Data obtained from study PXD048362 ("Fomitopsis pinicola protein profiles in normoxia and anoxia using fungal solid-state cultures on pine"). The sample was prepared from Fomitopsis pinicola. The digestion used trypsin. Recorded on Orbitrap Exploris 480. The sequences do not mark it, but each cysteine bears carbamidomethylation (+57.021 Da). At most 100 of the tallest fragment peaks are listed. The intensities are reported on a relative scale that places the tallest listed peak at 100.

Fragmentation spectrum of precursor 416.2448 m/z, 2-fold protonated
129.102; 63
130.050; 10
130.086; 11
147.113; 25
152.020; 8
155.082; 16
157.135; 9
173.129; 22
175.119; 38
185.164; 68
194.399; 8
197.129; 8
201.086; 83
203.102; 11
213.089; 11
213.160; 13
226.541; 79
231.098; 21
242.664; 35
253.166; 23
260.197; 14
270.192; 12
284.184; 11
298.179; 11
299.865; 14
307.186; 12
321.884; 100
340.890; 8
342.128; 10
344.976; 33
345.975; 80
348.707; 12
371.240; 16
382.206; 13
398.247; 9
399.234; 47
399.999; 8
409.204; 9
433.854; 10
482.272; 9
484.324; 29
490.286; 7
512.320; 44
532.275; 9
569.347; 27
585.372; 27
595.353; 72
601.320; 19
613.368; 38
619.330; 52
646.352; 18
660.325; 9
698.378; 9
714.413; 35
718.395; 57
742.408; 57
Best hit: IVEETLK (0.98)
Modifications: none
Monoisotopic mass: 830.4749 Da
Bonds covered: 5 of 6
Protein match: Exportin-1/Importin-beta-like domain-containing protein (FOMPIDRAFT_1163505, S8E4K2)
Neutral mass: 830.475 Da
Peak assignments: 185.16 a2, 129.10 y1-H2O, 718.40 y6, 619.33 y5, 147.11 y1, 601.32 y5-H2O, 260.20 y2, 213.16 b2, 130.09 y1-NH3, 490.29 y4